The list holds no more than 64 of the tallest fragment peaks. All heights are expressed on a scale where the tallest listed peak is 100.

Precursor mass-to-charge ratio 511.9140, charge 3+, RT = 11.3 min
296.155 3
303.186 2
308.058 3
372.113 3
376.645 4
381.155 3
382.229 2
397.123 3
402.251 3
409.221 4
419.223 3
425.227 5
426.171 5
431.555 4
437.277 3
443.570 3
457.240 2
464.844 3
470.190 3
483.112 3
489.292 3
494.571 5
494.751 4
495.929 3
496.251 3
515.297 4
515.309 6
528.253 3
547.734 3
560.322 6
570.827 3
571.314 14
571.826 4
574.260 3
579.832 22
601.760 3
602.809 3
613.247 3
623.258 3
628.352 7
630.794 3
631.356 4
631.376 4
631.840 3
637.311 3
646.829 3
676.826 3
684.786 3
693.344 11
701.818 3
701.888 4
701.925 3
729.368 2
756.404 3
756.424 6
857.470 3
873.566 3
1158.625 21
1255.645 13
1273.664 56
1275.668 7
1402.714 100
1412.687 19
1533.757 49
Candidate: MEDERIEAEKQR
Chance of being right: 99%
Modifications: none
Calculated mass: 1532.7253 Da
Backbone bonds with an ion: 7 of 11
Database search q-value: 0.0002
Precursor neutral mass: 1532.720 Da
Peaks accounted for: 303.186 [y2+], 425.227 [y10+++], 515.297 [y8++], 560.322 [y4+], 571.314 [y9-NH3++], 579.832 [y9++], 631.356 [y5+], 693.344 [y11-NH3++], 1158.625 [y9+], 1255.645 [y10-H2O+], 1273.664 [y10+], 1402.714 [y11+], 1533.757 [precursor+]

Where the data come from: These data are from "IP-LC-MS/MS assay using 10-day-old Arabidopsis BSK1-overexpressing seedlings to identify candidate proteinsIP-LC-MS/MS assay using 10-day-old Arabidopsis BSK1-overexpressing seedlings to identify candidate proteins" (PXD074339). organism=Arabidopsis thaliana. The study seeks proteins that interact with the kinase BSK1 in Arabidopsis. Sample details: material: seedlings; time: 10 days; extract: anti-GFP immunoprecipitation. Proteins were cut into peptides with trypsin. Spectra were recorded on timsTOF Pro using CID fragmentation.